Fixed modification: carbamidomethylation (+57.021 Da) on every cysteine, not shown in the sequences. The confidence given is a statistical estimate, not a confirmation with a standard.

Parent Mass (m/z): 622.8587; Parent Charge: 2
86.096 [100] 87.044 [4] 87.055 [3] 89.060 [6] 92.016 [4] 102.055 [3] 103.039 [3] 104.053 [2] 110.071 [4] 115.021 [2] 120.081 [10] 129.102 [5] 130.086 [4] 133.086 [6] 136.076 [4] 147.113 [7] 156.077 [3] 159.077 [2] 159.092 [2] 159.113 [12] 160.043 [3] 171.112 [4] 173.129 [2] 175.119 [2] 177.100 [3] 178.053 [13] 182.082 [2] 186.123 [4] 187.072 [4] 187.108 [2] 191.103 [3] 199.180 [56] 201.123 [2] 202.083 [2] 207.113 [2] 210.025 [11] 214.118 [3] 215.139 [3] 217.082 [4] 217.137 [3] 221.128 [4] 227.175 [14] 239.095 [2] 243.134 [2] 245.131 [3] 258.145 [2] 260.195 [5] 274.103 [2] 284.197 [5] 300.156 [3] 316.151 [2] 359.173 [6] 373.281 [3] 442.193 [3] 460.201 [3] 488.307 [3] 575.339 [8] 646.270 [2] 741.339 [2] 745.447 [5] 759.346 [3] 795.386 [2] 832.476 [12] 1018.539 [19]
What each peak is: 147.113 y1 +K | 260.195 y2 +I | 373.281 y3 +I | 488.307 y4 +D | 575.339 y5 +S | 745.447 y7 +GI | 832.476 y8 +S | 1018.539 y10 +GE | 227.175 b2 +IL | 284.197 b3 +G | 129.102 y1-H2O | 130.086 y1-NH3 | 199.180 a2 | 159.077 internal GE-CO | 171.112 internal LG | 173.129 internal IS-CO | 187.072 internal GE | 201.123 internal IS | 217.082 internal ES | 258.145 internal SGI | 274.103 internal GES | 300.156 internal LGE | 316.151 internal ISD | 86.096 immonium L/I | 102.055 immonium E
ID: ILGESGISDIIK
Reliability: 0.99
Modifications: none; Molecular formula: C55H97N13O19; Precursor mass error: +0.4 ppm; Explained intensity: 64%; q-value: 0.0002; From protein: L-lactate dehydrogenase (Ldhal6b, Q8BVP2); Protein positions: 344-355; Taxon: Mus musculus; Precursor neutral mass: 1243.703 Da; Stretches of unproven order: G6-I7

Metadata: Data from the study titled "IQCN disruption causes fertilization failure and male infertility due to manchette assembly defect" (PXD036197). organism=Mus musculus. Sample conditions: strain: C57BL/6J; material: testis; time: 8 weeks of age; extract: calmodulin immunoprecipitation eluate. Digestion of the proteins employed trypsin. MS/MS acquired on Q Exactive HF. Fragment peaks have been charge-reduced to 1+ wherever their charge could be determined.